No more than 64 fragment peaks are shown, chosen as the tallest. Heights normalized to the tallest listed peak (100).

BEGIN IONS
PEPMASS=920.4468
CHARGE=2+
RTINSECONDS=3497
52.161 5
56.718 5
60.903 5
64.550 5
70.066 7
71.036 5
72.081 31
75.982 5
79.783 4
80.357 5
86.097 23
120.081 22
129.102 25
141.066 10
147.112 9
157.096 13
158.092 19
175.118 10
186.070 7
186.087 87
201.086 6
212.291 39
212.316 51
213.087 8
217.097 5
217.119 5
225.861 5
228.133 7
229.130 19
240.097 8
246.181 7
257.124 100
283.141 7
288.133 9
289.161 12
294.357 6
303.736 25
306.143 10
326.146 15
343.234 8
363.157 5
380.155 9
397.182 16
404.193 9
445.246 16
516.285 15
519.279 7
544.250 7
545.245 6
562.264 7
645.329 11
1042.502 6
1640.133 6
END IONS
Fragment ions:
  175.118 y1
  289.161 y2
  445.246 y4
  516.285 y5
  645.329 y6
  186.087 b2
  257.124 b3
  404.193 b4
  562.264 b6
  240.097 b3-NH3
  544.250 b6-H2O
  158.092 a2
  229.130 a3
  129.102 int GV-CO
  157.096 int GV
  201.086 int EA
  228.133 int AGV
  288.133 int AFS-H2O
  306.143 int AFS
  519.279 int LEIY
  72.081 immonium V
  86.097 immonium L/I
  120.081 immonium F
Rank 1: NAAFSALEIYDEAGVNR - 99%
Mods: none | Calculated mass: 1838.8799 Da | Mass error: -0.5 ppm | Explained intensity: 61% | Bond coverage: 9 of 16 | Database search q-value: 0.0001 | Taxon: Fructobacillus tropaeoli | Measured neutral mass: 1838.879 Da | Stretches of unproven order: N1-A2, S5-A6, L7-D11, G14-V15

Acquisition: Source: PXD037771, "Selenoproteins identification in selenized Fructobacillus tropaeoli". Sampled organism(s): Fructobacillus tropaeoli. Recorded for this sample: strain: CRL 2034; material: cell-free extract; medium: MRSf; time: 24 h growth; extract: size-exclusion chromatography selenium peak fraction, trypsin digest. Protein cleavage by trypsin. Instrument: Q Exactive HF; fragmentation: HCD.